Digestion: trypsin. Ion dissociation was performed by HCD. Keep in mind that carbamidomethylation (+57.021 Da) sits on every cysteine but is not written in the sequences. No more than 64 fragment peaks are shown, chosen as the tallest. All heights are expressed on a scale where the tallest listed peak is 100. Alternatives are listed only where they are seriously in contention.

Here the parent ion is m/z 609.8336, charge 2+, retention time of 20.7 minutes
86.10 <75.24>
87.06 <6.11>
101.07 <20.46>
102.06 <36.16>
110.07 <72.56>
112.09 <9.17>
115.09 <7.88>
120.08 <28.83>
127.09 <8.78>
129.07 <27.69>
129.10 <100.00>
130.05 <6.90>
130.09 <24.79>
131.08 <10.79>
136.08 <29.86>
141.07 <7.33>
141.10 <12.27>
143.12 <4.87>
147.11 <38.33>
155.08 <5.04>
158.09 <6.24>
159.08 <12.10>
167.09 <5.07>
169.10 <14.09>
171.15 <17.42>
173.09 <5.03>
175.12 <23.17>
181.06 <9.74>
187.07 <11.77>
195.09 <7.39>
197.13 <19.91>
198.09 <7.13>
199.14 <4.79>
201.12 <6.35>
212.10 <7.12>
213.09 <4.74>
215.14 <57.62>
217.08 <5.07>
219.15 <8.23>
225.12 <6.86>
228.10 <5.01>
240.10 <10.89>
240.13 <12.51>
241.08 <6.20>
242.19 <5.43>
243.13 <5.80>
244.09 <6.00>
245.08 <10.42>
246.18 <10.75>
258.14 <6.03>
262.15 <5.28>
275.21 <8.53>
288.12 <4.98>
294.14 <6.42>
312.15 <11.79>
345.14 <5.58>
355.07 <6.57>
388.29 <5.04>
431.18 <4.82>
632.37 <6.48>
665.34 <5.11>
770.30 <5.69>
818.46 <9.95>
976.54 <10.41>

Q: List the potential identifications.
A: EISASVDELKK
Confidence: almost certain

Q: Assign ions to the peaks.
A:
mz,ion
86.10,Imm-L/I
102.06,a_1
129.10,y_1-H2O
130.09,y_1-NH3
147.11,y_1
215.14,a_2
225.12,b_2-H2O
243.13,b_2
275.21,y_2
312.15,b_3-H2O
388.29,y_3
431.18,internal SVDE
632.37,y_5
818.46,y_7
976.54,y_9